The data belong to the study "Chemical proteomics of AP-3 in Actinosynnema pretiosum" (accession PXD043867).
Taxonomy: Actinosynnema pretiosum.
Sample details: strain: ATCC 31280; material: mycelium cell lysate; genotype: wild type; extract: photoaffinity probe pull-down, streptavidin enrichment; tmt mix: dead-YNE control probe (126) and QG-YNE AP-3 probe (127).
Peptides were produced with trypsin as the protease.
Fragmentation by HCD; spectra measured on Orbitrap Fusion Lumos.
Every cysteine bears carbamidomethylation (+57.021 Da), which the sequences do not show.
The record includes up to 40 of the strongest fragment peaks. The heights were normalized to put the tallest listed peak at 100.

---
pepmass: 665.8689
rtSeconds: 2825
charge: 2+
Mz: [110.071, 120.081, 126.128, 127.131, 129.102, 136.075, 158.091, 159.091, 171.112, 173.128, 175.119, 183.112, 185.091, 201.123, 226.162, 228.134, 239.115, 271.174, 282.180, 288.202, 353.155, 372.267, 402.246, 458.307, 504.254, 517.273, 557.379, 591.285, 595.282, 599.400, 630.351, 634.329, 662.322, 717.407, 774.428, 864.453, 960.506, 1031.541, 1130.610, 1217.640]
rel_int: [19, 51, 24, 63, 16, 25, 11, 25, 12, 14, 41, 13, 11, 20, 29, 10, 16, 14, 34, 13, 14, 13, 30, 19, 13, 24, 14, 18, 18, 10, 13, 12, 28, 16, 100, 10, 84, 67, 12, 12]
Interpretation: LSVAWGCVGILR [very strong]
Formula: C60H99N17O15S
Calculated monoisotopic mass: 1329.7227 Da
Precursor mass error: +0.4 ppm
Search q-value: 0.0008
Measured neutral mass: 1329.723 Da
Order not fixed by the main ion series: G9-I10
Peak annotations: {"y1-NH3": 158.091, "immonium W": 159.091, "int(VA)": 171.112, "a2": 173.128, "y1": 175.119, "b2-H2O": 183.112, "b2": 201.123, "y2-NH3": 271.174, "b3-H2O": 282.180, "y2": 288.202, "y4": 458.307, "y5": 557.379, "y6": 717.407, "y7": 774.428, "y8": 960.506, "y9": 1031.541, "y10": 1130.610, "y11": 1217.640}